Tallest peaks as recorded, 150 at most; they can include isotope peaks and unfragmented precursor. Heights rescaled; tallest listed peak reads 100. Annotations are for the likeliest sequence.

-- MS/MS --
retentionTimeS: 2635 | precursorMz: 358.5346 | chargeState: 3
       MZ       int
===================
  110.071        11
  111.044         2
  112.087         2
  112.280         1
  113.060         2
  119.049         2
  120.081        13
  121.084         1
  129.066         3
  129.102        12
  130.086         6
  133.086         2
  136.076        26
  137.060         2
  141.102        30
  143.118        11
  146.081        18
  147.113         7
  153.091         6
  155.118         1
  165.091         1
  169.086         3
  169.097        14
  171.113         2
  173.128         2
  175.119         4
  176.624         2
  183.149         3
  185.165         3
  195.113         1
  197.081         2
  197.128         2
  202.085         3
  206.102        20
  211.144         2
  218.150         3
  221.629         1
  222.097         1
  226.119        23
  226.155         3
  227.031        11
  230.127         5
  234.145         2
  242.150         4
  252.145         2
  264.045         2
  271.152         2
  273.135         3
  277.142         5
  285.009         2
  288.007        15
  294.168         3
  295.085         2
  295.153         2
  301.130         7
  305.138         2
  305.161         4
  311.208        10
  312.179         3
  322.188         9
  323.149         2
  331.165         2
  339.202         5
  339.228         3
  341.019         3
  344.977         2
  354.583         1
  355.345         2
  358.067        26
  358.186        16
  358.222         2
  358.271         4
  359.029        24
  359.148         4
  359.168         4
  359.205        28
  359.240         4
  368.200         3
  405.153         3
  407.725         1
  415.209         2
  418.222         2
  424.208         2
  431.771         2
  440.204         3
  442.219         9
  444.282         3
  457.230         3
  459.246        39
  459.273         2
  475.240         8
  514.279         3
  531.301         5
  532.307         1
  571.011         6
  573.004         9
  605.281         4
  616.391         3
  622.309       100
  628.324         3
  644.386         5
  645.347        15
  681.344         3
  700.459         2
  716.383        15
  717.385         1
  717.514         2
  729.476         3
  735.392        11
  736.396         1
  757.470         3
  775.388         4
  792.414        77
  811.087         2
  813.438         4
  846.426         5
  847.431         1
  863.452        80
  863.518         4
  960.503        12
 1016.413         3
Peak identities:
110.071 Imm-H
112.087 Imm-R-NH3
120.081 Imm-F
121.084 Imm-F isotope
129.066 internal AG
136.076 Imm-Y
141.102 internal PA-CO
143.118 internal GI-CO
169.097 internal PA
171.113 internal GI
183.149 a2+
211.144 b2+
226.119 internal PAG
230.127 y3++
242.150 internal AGI
273.135 internal YH-CO
294.168 internal HR
301.130 internal YH
305.161 y2-NH3+
311.208 a4+
322.188 y2+
339.202 b4+
368.200 y5++
442.219 y3-NH3+
457.230 internal YHR
459.246 y3+
605.281 y4-NH3+
622.309 y4+
735.392 y5+
736.396 y5+ isotope
775.388 y6-NH3+
792.414 y6+
846.426 y7-NH3+
847.431 y7-NH3+ isotope
863.452 y7+
960.503 y8+
Candidate sequences:
- LPAGIYHRF | high
Modifications: none; Theoretical neutral mass: 1072.5818 Da; Explained intensity: 57%; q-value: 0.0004; Taxon: Homo sapiens; Precursor neutral mass: 1072.582 Da

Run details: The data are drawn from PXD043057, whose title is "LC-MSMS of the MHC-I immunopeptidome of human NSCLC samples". The sample derives from Homo sapiens. The sample: material: lung tumor tissue; clinical group: non-small cell lung carcinoma; extract: MHC class I immunoprecipitation (W6/32), eluted peptides. The peptides went into the measurement without being digested by a protease. Tandem mass spectra were obtained on orbitrap.